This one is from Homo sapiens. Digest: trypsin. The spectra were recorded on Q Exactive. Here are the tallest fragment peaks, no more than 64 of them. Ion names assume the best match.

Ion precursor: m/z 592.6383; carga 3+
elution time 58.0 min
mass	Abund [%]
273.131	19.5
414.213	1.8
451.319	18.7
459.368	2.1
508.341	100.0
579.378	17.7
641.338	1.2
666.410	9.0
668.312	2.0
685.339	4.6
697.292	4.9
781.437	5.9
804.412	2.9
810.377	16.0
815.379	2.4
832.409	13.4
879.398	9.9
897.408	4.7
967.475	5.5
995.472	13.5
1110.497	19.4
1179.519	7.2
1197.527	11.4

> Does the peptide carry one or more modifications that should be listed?
Yes, this peptide carries a TMTpro tag on K12.

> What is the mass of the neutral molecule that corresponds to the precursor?
1774.893 Da, i.e. (m/z − 1.00728) × 3.

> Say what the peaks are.
451.319 is y1, 508.341 is y2, 579.378 is y3, 666.410 is y4, 781.437 is y5, 414.213 is b3, 685.339 is b5, 832.409 is b6, 995.472 is b7, 1110.497 is b8, 1197.527 is b9, 668.312 is b5-NH3, 815.379 is b6-NH3, 1179.519 is b9-H2O, 273.131 is a2, 804.412 is a6, 967.475 is a7

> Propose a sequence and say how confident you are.
NWIRDFYDSAGK[TMTpro]
P(correct): 0.99